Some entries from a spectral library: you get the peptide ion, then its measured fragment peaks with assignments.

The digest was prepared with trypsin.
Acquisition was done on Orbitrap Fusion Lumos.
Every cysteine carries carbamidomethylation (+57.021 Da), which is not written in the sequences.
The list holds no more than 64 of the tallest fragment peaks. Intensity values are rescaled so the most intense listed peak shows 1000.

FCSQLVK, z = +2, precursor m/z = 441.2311
101.071 [30] = immonium Q; 102.055 [19]; 120.081 [1000] = immonium F;
129.102 [428] = y1-H2O; 130.086 [84] = y1-NH3; 133.043 [33] = immonium C(cam);
141.066 [39]; 147.113 [143] = y1; 157.097 [37];
159.076 [57]; 165.102 [292]; 175.119 [114];
185.164 [17]; 187.071 [93]; 191.118 [67];
215.139 [24]; 216.097 [158]; 217.097 [21];
226.119 [13]; 242.186 [47]; 246.181 [84] = y2;
248.070 [17]; 280.111 [39] = a2; 287.135 [13];
291.078 [41]; 304.161 [24]; 308.106 [76] = b2;
329.181 [190] = internal SQL; 346.088 [14]; 358.115 [48] = internal CSQ-H2O;
359.264 [73] = y3; 367.697 [14] = y6++; 376.127 [143] = internal CSQ;
410.240 [16]; 428.251 [32] = internal SQLV; 451.229 [152];
461.215 [33]; 470.298 [15] = y4-NH3; 471.202 [14];
472.189 [14]; 487.324 [20] = y4; 489.211 [122] = internal CSQL;
505.186 [17] = b4-H2O; 523.196 [20] = b4; 543.266 [14];
566.256 [121]; 574.354 [333] = y5; 574.764 [18];
588.279 [33]; 603.276 [17]; 612.276 [47];
622.286 [15]; 625.368 [14]; 636.283 [16] = b5;
681.284 [131]; 698.307 [13]; 716.368 [14] = y6-H2O;
717.360 [25] = y6-NH3; 734.385 [348] = y6; 778.303 [13];
796.309 [477]; 907.377 [51]; 924.403 [118];
1037.493 [57]
Assignment confidence: near certain